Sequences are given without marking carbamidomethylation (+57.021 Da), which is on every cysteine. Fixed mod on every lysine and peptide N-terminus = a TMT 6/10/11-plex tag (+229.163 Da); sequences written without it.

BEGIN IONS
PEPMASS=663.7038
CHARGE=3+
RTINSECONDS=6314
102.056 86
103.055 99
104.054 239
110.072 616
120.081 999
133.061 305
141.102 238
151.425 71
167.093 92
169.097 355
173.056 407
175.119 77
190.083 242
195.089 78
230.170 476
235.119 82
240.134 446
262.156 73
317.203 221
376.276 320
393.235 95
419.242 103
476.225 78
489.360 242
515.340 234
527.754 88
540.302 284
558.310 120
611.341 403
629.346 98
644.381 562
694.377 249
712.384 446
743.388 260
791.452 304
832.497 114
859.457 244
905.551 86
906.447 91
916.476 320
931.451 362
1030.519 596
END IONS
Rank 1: AQEANMGLLDDLLK
ID confidence: confident
Mods: only the fixed ones; Calculated mass: 1988.1018 Da; Precursor mass error: -6.1 ppm; Matched intensity: 28%; Order taken from the database: A1-E3, M6-G7, D10-L12
Labelled peaks: 102.056 (Imm-E); 104.054 (Imm-M); 230.170 (whole tag); 376.276 (y1); 489.360 (y2); 540.302 (b3-H2O); 558.310 (b3); 611.341 (b4-H2O); 629.346 (b4); 743.388 (b5); 832.497 (y5); 931.451 (b7)

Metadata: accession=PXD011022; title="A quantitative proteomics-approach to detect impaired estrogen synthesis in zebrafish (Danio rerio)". The specimen is from Danio rerio. Protein cleavage by trypsin. Run on Q Exactive.